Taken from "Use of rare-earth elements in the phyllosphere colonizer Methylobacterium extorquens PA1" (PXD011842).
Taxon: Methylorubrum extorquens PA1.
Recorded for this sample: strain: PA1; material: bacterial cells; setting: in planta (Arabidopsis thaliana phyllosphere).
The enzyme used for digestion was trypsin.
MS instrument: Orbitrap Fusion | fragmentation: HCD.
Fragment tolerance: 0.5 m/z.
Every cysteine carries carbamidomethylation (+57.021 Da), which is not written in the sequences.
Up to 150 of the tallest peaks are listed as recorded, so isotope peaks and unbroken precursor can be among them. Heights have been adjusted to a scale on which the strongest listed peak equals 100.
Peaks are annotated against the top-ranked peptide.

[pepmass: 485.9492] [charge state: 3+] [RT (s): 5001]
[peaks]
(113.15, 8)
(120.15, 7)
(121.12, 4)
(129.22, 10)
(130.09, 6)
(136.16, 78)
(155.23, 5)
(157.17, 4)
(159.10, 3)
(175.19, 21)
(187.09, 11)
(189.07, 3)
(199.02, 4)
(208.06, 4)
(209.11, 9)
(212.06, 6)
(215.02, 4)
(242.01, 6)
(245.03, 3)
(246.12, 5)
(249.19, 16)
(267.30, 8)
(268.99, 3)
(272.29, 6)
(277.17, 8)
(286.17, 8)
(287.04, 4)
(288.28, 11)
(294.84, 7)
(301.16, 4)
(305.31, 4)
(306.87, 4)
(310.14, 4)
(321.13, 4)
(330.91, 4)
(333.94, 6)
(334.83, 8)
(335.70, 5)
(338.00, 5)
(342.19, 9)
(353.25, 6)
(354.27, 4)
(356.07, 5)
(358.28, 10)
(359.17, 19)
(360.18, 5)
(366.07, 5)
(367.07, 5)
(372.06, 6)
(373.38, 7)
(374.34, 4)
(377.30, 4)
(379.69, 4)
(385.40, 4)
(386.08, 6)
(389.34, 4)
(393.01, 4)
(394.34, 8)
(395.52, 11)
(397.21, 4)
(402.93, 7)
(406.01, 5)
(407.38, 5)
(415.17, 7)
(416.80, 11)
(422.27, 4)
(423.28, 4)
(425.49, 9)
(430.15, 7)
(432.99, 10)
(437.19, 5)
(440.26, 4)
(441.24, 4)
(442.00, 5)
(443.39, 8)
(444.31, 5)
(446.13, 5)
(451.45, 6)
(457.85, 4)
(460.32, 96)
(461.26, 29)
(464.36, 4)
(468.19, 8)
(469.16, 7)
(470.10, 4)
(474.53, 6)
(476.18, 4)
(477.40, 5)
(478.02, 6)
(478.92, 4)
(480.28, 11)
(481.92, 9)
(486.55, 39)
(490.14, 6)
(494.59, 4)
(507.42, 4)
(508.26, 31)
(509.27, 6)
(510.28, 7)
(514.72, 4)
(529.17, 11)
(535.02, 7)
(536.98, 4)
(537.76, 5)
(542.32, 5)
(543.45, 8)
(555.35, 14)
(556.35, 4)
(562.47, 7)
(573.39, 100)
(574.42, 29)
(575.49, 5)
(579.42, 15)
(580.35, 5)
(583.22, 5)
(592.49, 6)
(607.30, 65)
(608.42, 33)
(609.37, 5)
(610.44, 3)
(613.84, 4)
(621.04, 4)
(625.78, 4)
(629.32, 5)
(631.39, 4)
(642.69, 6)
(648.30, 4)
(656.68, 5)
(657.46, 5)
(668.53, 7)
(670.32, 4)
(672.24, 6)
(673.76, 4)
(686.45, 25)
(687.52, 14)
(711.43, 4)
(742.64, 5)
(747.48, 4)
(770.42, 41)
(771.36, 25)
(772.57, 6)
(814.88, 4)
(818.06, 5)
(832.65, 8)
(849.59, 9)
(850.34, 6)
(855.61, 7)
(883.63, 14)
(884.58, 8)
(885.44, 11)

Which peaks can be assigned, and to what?
175.19  y1 +R
288.28  y2 +L
359.17  y3 +A
460.32  y4 +T
573.39  y5 +L
686.45  y6 +L
849.59  y7 +Y
425.49  y7^2
508.26  b5
607.30  b6 +V
770.42  b7 +Y
883.63  b8 +L
555.35  y5-H2O
249.19  b2-H2O
136.16  Y immonium
360.18  y3 M+1
461.26  y4 M+1
509.27  b5 M+1
574.42  y5 M+1
608.42  b6 M+1
687.52  y6 M+1
771.36  b7 M+1
884.58  b8 M+1

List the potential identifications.
- HEAGLVYLLTALR [confident, 99%]